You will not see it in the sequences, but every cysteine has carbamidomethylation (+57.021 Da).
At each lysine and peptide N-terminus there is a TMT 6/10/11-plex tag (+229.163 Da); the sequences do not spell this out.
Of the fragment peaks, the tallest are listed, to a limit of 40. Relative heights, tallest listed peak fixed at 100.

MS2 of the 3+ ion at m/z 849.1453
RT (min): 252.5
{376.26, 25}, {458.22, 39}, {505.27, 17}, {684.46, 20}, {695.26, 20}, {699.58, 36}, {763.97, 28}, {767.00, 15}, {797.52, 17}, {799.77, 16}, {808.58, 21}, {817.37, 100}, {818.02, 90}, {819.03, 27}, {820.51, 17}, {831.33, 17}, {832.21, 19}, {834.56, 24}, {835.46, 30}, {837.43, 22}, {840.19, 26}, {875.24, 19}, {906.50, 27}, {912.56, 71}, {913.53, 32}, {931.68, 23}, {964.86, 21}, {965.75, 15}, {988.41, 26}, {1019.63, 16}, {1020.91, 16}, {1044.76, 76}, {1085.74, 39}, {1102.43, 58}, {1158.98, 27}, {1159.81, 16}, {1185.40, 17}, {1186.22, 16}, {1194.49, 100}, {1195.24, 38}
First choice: IDILLDTIRDEIAGCIEK - 0.99
Share of listed intensity explained: 61%
Bonds covered: 14 of 17
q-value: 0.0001
Protein match: 26S proteasome non-ATPase regulatory subunit 8 (Psmd8, F1LMQ3)
Organism: Rattus norvegicus
Termini: one end was not made by the enzyme
Stretches of unproven order: I8-D10, G14-C15
Marked peaks:
376.26: y1
458.22: b2
505.27: y2
684.46: b4
699.58: b10++
763.97: b11++
767.00: y11++
797.52: b5
808.58: y12-H2O++
817.37: y12++
820.51: b12++
835.46: y5
875.24: y13++
906.50: y6
912.56: b6
913.53: b6 iso1
931.68: y14++
964.86: b15++
988.41: y15++
1019.63: y7
1044.76: y16++
1085.74: b17++
1102.43: y17++

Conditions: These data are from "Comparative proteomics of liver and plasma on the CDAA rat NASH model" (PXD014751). The biological source of the sample is Rattus norvegicus. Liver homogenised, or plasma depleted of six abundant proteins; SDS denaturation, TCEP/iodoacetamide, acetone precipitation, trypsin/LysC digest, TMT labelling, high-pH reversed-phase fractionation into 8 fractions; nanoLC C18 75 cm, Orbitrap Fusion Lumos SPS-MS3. Conditions of this sample: strain: Han Wistar (RjHan:WI); time: 12 weeks on diet; diet: CDAA and CSAA animals mixed in one TMT plex. Digestion: trypsin. Instrument and fragmentation method: Orbitrap Fusion Lumos, CID. Low-resolution MS/MS; allow 0.5 m/z on fragment masses.